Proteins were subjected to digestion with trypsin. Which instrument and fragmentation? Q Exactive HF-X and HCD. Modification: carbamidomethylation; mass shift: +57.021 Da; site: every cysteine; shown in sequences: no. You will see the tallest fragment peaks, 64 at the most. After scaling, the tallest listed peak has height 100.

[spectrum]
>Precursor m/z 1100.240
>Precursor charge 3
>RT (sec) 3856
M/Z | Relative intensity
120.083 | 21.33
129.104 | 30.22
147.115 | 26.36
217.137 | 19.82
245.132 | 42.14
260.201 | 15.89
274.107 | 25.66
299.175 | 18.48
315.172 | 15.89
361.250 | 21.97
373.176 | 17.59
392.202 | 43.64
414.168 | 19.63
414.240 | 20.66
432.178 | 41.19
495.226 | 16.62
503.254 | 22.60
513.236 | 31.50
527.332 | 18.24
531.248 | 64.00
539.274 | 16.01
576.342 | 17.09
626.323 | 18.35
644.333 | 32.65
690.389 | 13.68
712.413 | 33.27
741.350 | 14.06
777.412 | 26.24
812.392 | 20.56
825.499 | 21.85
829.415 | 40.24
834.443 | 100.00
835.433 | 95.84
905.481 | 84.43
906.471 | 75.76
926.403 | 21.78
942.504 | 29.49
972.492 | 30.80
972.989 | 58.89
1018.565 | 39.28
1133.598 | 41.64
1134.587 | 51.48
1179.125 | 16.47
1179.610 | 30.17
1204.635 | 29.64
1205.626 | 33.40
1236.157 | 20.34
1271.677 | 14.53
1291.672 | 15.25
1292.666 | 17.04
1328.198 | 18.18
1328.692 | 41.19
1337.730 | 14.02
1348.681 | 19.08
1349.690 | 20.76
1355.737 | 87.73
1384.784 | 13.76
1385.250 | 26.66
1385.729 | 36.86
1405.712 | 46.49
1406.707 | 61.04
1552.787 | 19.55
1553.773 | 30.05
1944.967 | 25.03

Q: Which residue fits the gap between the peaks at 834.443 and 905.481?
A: The gap is 71.038, which matches alanine (A), residue mass 71.037.

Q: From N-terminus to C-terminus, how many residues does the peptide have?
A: It has 33 residues.

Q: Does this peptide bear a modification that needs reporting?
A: No.

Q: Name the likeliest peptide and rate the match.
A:
1. ASSGEVINAIADKVPFFFGGSADLAGSNNTTIK - high

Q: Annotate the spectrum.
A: 834.443 y8, 1355.737 b14, 905.481 y9, 531.248 b6, 1406.707 y15 iso1, 972.989 y19^2 iso1, 1134.587 y22-H2O^2, 1405.712 y15, 392.202 int(PFF), 245.132 int(PF), 1133.598 y11, 432.178 b5, 1328.692 y26^2 iso1, 829.415 b9, 1018.565 y10, 644.333 b7, 513.236 b6-H2O, 972.492 y19^2, 129.104 y1-H2O, 1204.635 y12, 942.504 b10, 147.115 y1, 274.107 int(SGE), 503.254 a6, 361.250 y3, 120.083 immonium F, 1349.690 y14 iso1, 414.240 int(ADKV), 812.392 b9-NH3, 217.137 int(PF-CO), 414.168 b5-H2O, 1552.787 y16, 1348.681 y14, 299.175 int(INA), 626.323 b7-H2O, 1328.198 y26^2, 373.176 int(SGEV), 576.342 y5, 1292.666 y13 iso1, 539.274 int(PFFF), 260.201 y2, 315.172 int(ADK), 1291.672 y13, 741.350 b8-NH3, 1337.730 b14-H2O, 690.389 y6

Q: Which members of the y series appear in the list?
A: y1, y2, y3, y5, y6, y8, y9, y10, y11, y12, y13, y14, y15, y16, y19 and y26.

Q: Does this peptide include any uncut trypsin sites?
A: Missed cleavage count: 1; located after K13.

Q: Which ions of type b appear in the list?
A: b5, b6, b7, b9, b10 and b14.